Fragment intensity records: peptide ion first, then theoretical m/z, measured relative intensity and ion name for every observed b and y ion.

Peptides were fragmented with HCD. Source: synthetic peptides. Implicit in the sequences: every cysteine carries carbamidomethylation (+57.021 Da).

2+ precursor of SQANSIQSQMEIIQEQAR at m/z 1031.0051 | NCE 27
175.119 110 y1+
216.098 360 b2+
246.156 80 y2+
287.135 90 b3+
374.215 350 y3+
401.178 110 b4+
488.210 60 b5+
503.257 480 y4+
601.294 90 b6+
631.316 999 y5+
744.400 919 y6+
816.385 70 b8+
857.484 410 y7+
986.527 390 y8+
1075.484 80 b10+
1117.567 569 y9+
1204.526 70 b11+
1245.626 340 y10+
1317.610 210 b12+
1332.658 879 y11+
1430.694 70 b13+
1460.716 929 y12+
1573.800 80 y13+

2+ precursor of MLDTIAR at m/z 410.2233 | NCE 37
175.119 769 y1+
245.132 40 b2+
246.156 150 y2+
359.240 120 y3+
460.288 819 y4+
575.315 999 y5+
688.399 430 y6+

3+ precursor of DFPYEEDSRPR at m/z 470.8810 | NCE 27
175.119 10 y1+
258.156 230 y4++
263.103 50 b2+
272.172 20 y2+
380.191 20 y6++
444.712 80 y7++
515.305 30 y4+
526.244 230 y8++
574.770 999 y9++

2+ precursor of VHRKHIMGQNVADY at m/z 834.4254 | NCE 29
182.081 40 y1+
237.135 100 b2+
297.108 50 y2+
368.145 20 y3+
393.236 90 b3+
451.761 20 b7++
521.331 160 b4+
544.301 60 b9++
581.257 10 y5+
601.322 480 b10++
650.856 669 b11++
658.390 140 b5+
686.375 569 b12++
709.315 20 y6+
716.362 30 y12++
743.888 999 b13++
771.474 210 b6+
784.891 80 y13++
897.377 60 y8+
902.514 170 b7+
959.536 40 b8+
1010.461 20 y9+
1087.594 80 b9+
1147.520 60 y10+
1201.637 30 b10+
1275.615 30 y11+
1300.706 10 b11+
1431.716 40 y12+

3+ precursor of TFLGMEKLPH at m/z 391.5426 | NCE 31
156.077 799 y1+
247.658 20 y4++
249.123 180 b2+
253.130 999 y2+
312.179 40 y5++
366.214 190 y3+
377.699 220 y6++
406.210 839 y7++
462.752 549 y8++
494.309 170 y4+
536.286 110 y9++
623.351 250 y5+
754.392 70 y6+
811.413 320 y7+